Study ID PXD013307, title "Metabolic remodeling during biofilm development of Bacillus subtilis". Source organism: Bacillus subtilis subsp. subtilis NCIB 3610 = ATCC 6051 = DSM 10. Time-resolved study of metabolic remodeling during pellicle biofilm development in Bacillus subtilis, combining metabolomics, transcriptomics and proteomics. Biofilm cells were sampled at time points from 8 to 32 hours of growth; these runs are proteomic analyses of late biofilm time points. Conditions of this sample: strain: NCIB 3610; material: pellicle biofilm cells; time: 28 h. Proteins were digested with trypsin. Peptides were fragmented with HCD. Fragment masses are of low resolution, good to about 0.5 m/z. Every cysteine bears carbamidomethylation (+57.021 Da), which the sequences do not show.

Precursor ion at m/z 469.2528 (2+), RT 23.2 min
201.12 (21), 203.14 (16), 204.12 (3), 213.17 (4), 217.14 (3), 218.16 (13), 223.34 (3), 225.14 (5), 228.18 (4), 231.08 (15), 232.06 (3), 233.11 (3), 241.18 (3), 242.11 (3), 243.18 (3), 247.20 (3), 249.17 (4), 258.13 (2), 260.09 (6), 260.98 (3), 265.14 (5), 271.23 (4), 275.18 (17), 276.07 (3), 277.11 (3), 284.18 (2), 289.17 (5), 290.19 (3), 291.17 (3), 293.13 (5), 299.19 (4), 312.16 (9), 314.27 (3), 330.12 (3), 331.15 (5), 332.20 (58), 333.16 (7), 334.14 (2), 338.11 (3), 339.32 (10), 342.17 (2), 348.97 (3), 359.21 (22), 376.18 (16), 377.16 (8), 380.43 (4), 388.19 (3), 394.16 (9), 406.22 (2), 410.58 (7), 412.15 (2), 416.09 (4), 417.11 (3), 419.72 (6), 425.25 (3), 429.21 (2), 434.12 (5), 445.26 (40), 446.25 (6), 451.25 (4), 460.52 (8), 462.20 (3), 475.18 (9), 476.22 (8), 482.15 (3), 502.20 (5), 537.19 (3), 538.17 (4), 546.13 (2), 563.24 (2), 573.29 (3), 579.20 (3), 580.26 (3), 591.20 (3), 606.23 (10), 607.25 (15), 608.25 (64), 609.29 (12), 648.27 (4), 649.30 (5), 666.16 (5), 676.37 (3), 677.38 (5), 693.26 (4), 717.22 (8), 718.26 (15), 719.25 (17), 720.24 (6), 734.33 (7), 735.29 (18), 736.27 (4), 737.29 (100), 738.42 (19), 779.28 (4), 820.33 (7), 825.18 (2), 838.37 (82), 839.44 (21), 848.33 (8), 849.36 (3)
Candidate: VTEYLGGAK - secure
Molecular formula: C42H68N10O14 | Monoisotopic mass: 936.4916 Da | Error: -0.6 ppm | Bond coverage: 7 of 8 | Species: Bacillus subtilis | Precursor neutral mass: 936.491 Da | Residues the ladder does not order: A8-K9
Fragment ions:
201.12,b2
218.16,y2
258.13,y3-17
275.18,y3
312.16,b3-18
330.12,b3
332.20,y4
445.26,y5
446.25,y5 M+1
460.52,precursor-18^2
475.18,b4-18
606.23,b5
608.25,y6
609.29,y6 M+1
737.29,y7
738.42,y7 M+1
838.37,y8
839.44,y8 M+1